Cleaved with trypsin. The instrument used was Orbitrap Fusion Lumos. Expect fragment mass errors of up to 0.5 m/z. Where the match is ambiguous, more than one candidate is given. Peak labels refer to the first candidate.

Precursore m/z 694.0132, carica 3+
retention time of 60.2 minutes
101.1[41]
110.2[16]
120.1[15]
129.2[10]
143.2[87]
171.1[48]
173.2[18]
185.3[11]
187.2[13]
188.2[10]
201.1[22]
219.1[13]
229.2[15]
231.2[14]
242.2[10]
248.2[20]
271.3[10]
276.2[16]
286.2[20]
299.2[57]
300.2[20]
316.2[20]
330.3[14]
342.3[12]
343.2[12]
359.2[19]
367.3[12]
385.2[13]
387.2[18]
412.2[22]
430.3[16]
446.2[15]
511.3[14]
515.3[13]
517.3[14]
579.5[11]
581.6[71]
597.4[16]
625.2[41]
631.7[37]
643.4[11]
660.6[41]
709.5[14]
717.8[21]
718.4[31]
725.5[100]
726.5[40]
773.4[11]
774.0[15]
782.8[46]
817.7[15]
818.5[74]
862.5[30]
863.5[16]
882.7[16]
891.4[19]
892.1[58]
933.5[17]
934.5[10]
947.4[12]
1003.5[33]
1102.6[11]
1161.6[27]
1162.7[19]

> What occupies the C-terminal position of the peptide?
Lysine, written K.

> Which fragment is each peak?
- 725.5: y6
- 143.2: a2
- 581.6: y10^2
- 299.2: b3
- 171.1: b2
- 782.8: y14^2
- 660.6: y12^2
- 625.2: y11^2
- 726.5: y6+i
- 862.5: y7
- 1161.6: y10
- 717.8: y13^2 or b14-H2O^2
- 891.4: y16^2
- 359.2: y3
- 1162.7: y10+i
- 933.5: y8
- 110.2: immonium H
- 863.5: y7+i
- 120.1: immonium F
- 446.2: b4
- 517.3: b5
- 515.3: y4
- 934.5: y8+i
- 271.3: a3

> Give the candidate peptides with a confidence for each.
GLQFAEDASPMAHPIRPDK
Reliability: 0.99
Other candidates: n/a

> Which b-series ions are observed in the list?
b2, b3, b4 and b5.